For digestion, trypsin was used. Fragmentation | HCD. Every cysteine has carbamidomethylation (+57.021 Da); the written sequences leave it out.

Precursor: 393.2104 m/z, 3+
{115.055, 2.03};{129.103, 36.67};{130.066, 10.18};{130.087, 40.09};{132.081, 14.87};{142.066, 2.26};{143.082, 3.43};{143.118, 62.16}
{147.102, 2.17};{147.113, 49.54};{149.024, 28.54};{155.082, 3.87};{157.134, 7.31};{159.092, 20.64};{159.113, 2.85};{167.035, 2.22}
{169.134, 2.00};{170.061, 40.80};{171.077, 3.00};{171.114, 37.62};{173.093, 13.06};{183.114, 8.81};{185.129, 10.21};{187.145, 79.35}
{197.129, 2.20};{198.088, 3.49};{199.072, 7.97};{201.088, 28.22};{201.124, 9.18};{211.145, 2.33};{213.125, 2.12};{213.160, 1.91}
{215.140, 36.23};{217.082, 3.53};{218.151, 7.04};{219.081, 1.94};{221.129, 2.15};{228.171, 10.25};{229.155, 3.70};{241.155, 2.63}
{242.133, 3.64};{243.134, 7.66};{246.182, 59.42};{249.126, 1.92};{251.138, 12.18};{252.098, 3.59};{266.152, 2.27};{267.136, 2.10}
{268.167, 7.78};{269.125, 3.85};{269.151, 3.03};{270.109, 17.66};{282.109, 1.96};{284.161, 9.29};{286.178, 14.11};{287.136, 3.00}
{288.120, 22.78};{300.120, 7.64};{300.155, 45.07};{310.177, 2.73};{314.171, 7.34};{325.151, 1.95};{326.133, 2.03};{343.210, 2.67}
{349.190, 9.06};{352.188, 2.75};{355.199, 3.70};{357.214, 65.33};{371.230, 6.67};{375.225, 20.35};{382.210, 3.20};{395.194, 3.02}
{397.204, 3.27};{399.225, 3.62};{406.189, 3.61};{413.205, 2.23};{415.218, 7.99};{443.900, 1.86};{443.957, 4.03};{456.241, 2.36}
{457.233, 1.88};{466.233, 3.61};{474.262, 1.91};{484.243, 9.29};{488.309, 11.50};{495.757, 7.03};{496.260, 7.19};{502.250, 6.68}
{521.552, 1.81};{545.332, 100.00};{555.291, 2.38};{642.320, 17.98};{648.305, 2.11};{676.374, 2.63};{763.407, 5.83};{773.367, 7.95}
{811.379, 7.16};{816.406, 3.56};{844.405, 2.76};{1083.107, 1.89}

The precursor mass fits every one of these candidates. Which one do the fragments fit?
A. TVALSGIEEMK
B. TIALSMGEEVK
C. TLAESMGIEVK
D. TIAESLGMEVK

C. For the b and y ions, the match counts are 2 for A, 5 for B, 12 for C and 10 for D.

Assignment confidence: secure
Peak annotations: 147.11 [y1+], 246.18 [y2+], 375.23 [y3+], 488.31 [y4+], 545.33 [y5+], 676.37 [y6+], 763.41 [y7+], 382.21 [y7++], 215.14 [b2+], 286.18 [b3+], 415.22 [b4+], 502.25 [b5+], 129.10 [y1-H2O+], 130.09 [y1-NH3+], 228.17 [y2-H2O+], 229.16 [y2-NH3+], 357.21 [y3-H2O+], 197.13 [b2-H2O+], 268.17 [b3-H2O+], 397.20 [b4-H2O+], 484.24 [b5-H2O+], 187.15 [a2+], 143.12 [internal GI-CO], 157.13 [internal LA-CO], 171.11 [internal GI], 173.09 [internal AE-CO], 185.13 [internal LA], 199.07 [internal ES-H2O], 201.09 [internal AE], 217.08 [internal ES], 219.08 [internal SM], 243.13 [internal IE], 270.11 [internal AES-H2O], 288.12 [internal AES], 300.16 [internal GIE], 314.17 [internal LAE], 399.23 [internal GIEV]